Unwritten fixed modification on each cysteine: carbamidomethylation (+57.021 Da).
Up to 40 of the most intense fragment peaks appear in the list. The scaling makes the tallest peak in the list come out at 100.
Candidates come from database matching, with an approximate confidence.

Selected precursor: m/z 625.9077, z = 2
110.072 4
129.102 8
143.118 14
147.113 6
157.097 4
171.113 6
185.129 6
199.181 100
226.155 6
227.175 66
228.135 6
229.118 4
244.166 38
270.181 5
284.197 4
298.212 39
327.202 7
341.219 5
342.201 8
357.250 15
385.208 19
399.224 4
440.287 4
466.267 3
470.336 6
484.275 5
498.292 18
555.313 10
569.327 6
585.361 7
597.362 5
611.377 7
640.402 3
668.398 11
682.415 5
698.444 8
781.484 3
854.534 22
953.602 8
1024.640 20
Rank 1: IIAVGVIDILPK, probability 50% / LIAVGVIDILPK, probability 50%
The sequence fits with Ile and with Leu.
Observed mass: 1249.801 Da
Explained peaks (best match): 147.113 = y_1+, 244.166 = y_2+, 357.250 = y_3+, 470.336 = y_4+, 585.361 = y_5+, 698.444 = y_6+, 854.534 = y_8+, 953.602 = y_9+, 1024.640 = y_10+, 227.175 = b_2+, 298.212 = b_3+, 781.484 = b_8+, 129.102 = y_1-H2O+, 226.155 = y_2-H2O+, 199.181 = a_2+, 143.118 = int(AV-CO), 157.097 = int(VG), 171.113 = int(AV), 185.129 = int(IA), 228.135 = int(AVG), 229.118 = int(ID), 270.181 = int(GVI), 284.197 = int(IAV), 327.202 = int(AVGV), 341.219 = int(IAVG), 342.201 = int(IDI), 385.208 = int(GVID)

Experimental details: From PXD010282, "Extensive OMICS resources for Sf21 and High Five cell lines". Species listed for the study: Spodoptera frugiperda and Trichoplusia ni. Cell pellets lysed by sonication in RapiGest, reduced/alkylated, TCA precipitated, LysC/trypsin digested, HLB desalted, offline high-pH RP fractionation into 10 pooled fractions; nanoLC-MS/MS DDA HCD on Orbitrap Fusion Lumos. Conditions of this sample: strain: Sf21; material: cells; extract: tryptic peptides, high pH reversed-phase prefractionated; method: MaxQuant Andromeda peak list, HCD FTMS. The sample was digested using trypsin. The peak lists were processed by MaxQuant, which moves fragments of known charge to their 1+ m/z.